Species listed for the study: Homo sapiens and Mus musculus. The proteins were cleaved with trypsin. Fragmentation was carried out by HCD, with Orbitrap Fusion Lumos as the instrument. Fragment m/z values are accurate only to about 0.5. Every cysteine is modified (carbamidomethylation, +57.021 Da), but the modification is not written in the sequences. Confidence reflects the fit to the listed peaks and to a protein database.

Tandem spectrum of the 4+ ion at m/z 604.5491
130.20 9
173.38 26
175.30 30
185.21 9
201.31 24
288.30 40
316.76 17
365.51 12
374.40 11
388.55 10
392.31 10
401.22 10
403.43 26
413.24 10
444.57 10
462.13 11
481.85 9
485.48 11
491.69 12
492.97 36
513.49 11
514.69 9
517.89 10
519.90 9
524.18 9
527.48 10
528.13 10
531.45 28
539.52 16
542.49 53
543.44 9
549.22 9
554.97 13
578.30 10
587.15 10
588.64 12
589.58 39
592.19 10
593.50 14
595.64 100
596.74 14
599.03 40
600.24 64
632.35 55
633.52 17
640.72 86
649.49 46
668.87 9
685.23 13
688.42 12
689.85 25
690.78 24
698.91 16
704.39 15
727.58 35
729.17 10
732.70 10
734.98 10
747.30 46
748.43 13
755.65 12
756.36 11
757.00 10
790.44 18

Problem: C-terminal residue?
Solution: Arginine (R).

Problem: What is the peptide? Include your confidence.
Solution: {"TTACYHHLVLTVGGSADTQDLR": 0.99}

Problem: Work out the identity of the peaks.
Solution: 175.30 (y1); 185.21 (b2-H2O); 288.30 (y2); 403.43 (y3); 492.97 (b8^2); 531.45 (y4); 542.49 (b9^2); 595.64 (b17^3); 599.03 (b10^2); 600.24 (precursor-H2O^4); 632.35 (y5); 633.52 (y5 13C); 640.72 (b11-H2O^2); 649.49 (b11^2); 698.91 (b12^2); 727.58 (b13^2); 747.30 (y6); 748.43 (y6 13C)